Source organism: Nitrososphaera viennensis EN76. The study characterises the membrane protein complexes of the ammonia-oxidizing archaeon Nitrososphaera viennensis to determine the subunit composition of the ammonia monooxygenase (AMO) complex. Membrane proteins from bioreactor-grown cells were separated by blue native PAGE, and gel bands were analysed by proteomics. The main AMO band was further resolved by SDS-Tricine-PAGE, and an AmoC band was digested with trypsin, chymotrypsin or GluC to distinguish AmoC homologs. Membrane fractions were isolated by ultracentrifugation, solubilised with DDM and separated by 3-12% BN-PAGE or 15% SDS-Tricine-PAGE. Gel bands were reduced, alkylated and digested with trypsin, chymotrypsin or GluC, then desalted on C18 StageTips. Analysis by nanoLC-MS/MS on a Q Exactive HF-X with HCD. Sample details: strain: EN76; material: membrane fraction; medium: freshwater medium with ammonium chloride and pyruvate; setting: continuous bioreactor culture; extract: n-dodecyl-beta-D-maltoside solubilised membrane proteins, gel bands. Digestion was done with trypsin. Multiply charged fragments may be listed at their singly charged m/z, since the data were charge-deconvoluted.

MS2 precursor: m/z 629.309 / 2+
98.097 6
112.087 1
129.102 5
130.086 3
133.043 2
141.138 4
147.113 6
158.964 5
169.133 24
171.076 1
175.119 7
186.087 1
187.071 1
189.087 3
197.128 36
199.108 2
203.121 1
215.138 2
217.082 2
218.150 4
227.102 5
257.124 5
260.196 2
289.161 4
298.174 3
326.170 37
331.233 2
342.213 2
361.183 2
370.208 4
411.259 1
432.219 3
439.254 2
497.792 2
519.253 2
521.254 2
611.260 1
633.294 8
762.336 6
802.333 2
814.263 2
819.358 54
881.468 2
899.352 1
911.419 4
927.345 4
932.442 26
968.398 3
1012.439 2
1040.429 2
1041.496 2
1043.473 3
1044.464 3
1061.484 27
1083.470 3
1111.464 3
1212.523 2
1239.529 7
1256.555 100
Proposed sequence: [Delta:H(2)C(2)]-VAEIGENSAGER
Probability: 0.85
PTMs: an acetaldehyde adduct on the N-terminus; Theoretical neutral mass: 1256.5997 Da; Bond coverage: 9 of 11; Organism: Nitrososphaera viennensis
Matched peaks: 819.358 = y8 | 326.170 = b3 | 197.128 = b2 | 1061.484 = y10 | 932.442 = y9 | 169.133 = a2 | 633.294 = y6 | 175.119 = y1 | 98.097 = a1 | 762.336 = y7 | 298.174 = a3 | 432.219 = y4 | 1043.473 = y10-H2O | 1044.464 = y10-NH3 | 802.333 = y8-NH3 | 519.253 = y5 | 439.254 = b4 | 361.183 = y3 | 112.087 = imm. R-NH3 | 411.259 = a4 | 187.071 = int GE